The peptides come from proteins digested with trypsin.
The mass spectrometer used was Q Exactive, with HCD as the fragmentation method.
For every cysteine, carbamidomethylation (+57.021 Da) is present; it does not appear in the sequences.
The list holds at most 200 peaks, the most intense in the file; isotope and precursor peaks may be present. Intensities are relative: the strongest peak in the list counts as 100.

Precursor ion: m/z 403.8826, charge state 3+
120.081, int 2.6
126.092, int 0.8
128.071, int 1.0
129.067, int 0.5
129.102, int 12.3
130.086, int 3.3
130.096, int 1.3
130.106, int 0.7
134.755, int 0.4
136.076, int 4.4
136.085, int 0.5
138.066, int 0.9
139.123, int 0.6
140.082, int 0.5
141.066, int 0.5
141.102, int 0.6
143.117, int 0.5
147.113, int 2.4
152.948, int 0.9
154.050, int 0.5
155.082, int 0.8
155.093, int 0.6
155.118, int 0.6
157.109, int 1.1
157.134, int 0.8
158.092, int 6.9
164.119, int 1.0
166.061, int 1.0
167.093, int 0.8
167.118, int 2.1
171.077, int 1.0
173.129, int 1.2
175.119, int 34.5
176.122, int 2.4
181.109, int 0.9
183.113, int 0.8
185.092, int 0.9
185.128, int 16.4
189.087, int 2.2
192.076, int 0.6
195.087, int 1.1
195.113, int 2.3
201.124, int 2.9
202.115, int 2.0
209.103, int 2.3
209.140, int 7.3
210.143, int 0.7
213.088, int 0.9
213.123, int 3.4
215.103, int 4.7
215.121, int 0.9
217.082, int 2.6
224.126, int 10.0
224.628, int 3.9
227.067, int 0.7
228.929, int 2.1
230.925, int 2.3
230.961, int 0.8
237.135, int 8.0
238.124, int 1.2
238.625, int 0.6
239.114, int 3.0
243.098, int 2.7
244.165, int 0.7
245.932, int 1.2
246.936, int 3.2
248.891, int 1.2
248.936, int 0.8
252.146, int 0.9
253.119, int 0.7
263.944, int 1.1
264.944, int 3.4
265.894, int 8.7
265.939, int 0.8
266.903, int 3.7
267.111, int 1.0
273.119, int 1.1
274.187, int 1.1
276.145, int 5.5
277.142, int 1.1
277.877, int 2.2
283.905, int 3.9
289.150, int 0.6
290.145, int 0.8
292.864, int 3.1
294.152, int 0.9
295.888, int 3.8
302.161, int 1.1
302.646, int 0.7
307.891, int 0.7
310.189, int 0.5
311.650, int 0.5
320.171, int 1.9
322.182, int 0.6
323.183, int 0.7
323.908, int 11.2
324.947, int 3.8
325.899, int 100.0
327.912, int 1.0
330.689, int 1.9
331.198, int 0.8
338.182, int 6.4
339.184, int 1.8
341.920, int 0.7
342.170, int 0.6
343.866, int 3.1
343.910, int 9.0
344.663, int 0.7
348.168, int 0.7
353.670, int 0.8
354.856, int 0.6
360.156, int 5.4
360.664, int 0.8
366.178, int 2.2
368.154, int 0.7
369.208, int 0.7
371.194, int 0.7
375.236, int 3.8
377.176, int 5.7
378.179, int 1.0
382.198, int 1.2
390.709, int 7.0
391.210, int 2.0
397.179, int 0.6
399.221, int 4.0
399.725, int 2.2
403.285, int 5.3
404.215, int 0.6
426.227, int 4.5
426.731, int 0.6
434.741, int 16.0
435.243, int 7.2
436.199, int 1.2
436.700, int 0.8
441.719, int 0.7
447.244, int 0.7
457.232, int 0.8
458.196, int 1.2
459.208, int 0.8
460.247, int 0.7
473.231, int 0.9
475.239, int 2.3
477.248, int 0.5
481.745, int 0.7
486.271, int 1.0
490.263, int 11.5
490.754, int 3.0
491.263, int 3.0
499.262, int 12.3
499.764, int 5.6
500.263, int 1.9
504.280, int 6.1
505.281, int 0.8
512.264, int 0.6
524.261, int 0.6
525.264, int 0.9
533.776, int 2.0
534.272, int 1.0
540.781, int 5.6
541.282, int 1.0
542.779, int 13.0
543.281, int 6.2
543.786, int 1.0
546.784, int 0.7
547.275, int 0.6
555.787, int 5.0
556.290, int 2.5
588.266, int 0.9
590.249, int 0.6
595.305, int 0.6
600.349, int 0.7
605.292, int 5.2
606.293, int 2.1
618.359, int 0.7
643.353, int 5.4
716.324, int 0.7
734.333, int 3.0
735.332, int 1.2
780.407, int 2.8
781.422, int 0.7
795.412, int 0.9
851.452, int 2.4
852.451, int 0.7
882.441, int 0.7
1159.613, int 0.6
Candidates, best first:
- [+26.0157]-VSEAHRETVR | 90%
Calculated monoisotopic mass: 1208.6262 Da
Mass error: -0.2 ppm
Intensity explained: 34%
Bond coverage: 9 of 9
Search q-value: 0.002
Order taken from the database: none
Annotation:
mz,ion
126.092,b1
157.109,y1-H2O
158.092,y1-NH3
175.119,y1
176.122,y1 isotope
185.128,a2
195.113,b2-H2O
213.123,b2
274.187,y2
322.182,y5-NH3 2+
330.689,y5 2+
342.170,b3
375.236,y3
390.709,y6-NH3 2+
391.210,y6-NH3 2+ isotope
399.221,y6 2+
399.725,y6 2+ isotope
426.227,y7-NH3 2+
426.731,y7-NH3 2+ isotope
434.741,y7 2+
435.243,y7 2+ isotope
486.271,y4-H2O
490.263,y8-H2O 2+
490.754,y8-NH3 2+
499.262,y8 2+
499.764,y8 2+ isotope
500.263,y8 2+ 2nd isotope
504.280,y4
505.281,y4 isotope
524.261,int. HRET
533.776,y9-H2O 2+
542.779,y9 2+
543.281,y9 2+ isotope
543.786,y9 2+ 2nd isotope
643.353,y5-NH3
780.407,y6-NH3
851.452,y7-NH3
852.451,y7-NH3 isotope